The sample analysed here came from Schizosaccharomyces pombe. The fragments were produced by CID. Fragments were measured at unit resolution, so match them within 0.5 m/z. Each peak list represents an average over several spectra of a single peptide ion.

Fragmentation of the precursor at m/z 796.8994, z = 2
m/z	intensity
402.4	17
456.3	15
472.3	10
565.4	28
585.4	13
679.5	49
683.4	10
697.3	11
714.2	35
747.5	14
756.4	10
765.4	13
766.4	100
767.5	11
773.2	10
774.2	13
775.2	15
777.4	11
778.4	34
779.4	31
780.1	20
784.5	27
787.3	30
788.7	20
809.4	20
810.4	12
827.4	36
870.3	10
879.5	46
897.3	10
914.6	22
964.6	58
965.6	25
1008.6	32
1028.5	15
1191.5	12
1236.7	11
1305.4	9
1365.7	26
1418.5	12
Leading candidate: NIEDLEISNYNLR, 0.99
Mods: none | Elemental formula: C68H109N19O25 | Calculated monoisotopic mass: 1591.7842 Da | Cleavages seen: 10 of 12 | Protein's organism: Schizosaccharomyces pombe | Stretches of unproven order: N1-I2, N11-L12
Fragment ions:
402.4	17	y3
456.3	15	?
472.3	10	b4
565.4	28	y4
585.4	13	b5
679.5	49	y5
683.4	10	y11++
697.3	11	b6-NH3
714.2	35	b6
747.5	14	?
756.4	10	?
765.4	13	?
766.4	100	y6
767.5	11	y6 13C
773.2	10	?
774.2	13	?
775.2	15	?
777.4	11	?
778.4	34	?
779.4	31	?
780.1	20	?
784.5	27	?
787.3	30	?
788.7	20	?
809.4	20	b7-H2O
810.4	12	?
827.4	36	b7
870.3	10	?
879.5	46	y7
897.3	10	?
914.6	22	b8
964.6	58	?
965.6	25	?
1008.6	32	y8
1028.5	15	b9
1191.5	12	b10
1236.7	11	y10
1305.4	9	?
1365.7	26	y11
1418.5	12	b12